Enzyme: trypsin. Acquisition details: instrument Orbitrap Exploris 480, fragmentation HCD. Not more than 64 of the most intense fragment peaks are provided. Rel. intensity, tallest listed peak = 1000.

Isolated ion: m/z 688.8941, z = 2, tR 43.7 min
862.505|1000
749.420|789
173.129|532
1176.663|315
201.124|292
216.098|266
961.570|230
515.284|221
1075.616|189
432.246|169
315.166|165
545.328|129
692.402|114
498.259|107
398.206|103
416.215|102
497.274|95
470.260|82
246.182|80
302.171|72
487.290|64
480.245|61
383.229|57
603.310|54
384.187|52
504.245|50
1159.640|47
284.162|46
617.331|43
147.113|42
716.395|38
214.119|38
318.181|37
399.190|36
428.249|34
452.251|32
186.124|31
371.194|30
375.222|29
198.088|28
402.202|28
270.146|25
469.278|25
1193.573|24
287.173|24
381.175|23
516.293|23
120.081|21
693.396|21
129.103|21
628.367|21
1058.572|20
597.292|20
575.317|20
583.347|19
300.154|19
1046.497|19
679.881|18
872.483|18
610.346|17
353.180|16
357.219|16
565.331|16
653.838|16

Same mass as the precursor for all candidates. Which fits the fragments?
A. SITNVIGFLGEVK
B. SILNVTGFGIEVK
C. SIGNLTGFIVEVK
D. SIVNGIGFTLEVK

Best fit: A
b and y ions matched: 16 for A, 10 for B, 5 for C and 5 for D.

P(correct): 99%
Annotation: 862.505 y8, 749.420 y7, 173.129 a2, 1176.663 y11, 201.124 b2, 216.098 int TN, 961.570 y9, 515.284 b5, 1075.616 y10, 432.246 y4, 315.166 int TNV, 545.328 y5, 692.402 y6, 498.259 b5-NH3, 398.206 b4-H2O, 416.215 b4, 497.274 b5-H2O, 246.182 y2, 302.171 b3, 487.290 a5, 1159.640 y11-NH3, 284.162 b3-H2O, 147.113 y1, 214.119 int NV, 318.181 int IGF, 399.190 b4-NH3, 428.249 int ITNV, 186.124 int NV-CO, 375.222 y3, 198.088 int TN-H2O, 120.081 imm. F, 129.103 y1-H2O, 628.367 b6, 300.154 int LGE